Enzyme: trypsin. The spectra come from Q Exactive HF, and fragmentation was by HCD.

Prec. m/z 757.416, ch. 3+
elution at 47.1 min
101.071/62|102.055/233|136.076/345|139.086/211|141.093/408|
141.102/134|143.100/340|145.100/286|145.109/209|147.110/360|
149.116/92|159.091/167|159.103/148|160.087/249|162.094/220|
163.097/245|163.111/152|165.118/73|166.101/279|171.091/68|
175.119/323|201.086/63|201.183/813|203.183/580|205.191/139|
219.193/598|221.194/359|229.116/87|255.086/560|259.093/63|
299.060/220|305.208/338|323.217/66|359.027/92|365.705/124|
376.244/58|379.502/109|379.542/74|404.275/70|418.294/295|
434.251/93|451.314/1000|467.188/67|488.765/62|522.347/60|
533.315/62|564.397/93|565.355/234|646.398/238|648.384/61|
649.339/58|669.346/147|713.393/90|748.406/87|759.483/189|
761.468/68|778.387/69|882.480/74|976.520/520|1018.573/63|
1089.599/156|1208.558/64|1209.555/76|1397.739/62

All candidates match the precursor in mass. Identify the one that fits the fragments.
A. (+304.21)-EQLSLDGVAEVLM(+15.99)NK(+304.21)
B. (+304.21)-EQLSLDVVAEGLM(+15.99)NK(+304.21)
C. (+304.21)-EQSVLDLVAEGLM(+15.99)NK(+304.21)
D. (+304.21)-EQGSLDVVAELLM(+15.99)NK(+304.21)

Pick C, (+304.21)-EQSVLDLVAEGLM(+15.99)NK(+304.21). b and y ions matched in the spectrum: 3 for A, 4 for B, 7 for C and 3 for D.

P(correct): 0.99
Fragment annotation: imm. Q = 101.071, imm. E = 102.055, whole tag = 305.208, b1 = 434.251, y1 = 451.314, y2 = 565.355, b3 = 649.339, b4 = 748.406, b6 = 976.520, y7-CH4SO = 1018.573, b7 = 1089.599